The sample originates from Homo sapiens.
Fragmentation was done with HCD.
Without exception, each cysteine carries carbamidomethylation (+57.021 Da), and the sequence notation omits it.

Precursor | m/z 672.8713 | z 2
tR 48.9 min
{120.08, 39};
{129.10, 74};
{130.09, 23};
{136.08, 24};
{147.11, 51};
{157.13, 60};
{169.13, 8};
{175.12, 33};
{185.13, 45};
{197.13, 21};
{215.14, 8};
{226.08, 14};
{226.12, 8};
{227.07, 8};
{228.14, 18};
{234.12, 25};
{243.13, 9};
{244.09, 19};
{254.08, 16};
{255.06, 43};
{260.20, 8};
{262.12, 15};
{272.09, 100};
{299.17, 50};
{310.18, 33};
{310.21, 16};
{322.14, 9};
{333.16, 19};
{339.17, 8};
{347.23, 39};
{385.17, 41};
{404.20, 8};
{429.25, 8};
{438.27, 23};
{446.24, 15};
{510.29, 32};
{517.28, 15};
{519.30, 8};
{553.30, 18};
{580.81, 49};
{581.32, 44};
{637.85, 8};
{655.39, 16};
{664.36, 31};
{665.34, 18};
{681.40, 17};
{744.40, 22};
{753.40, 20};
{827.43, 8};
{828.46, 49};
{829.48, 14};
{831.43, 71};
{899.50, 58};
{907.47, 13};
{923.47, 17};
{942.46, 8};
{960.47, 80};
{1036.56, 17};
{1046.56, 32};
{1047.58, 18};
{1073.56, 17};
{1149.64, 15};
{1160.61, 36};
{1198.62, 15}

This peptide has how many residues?
It has 11 residues.

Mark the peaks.
imm. F: 120.08
y1-H2O: 129.10
y1-NH3: 130.09
imm. Y: 136.08
y1: 147.11
a2: 157.13
b2: 185.13
internal LN: 228.14
internal NF-CO: 234.12
internal NF: 262.12
b3: 299.17
y2: 310.18
y3: 438.27
b4: 446.24
b5: 517.28
internal FKDK: 519.30
y4: 553.30
y9^2: 580.81
precursor-NH3^2: 664.36
y5: 681.40
y6: 828.46
y7: 899.50
b8: 907.47
y8: 1046.56
y9: 1160.61
b10: 1198.62

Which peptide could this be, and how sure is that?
{"ALNFAFKDKYK": "99%"}

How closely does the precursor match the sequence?
The error is +3.2 ppm, given a calculated m/z of 672.8692.

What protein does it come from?
ADP/ATP translocase 1 (SLC25A4, P12235), residues 86 to 96; it is shared, with other genes numbering 3.

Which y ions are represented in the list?
y1, y2, y3, y4, y5, y6, y7, y8 and y9.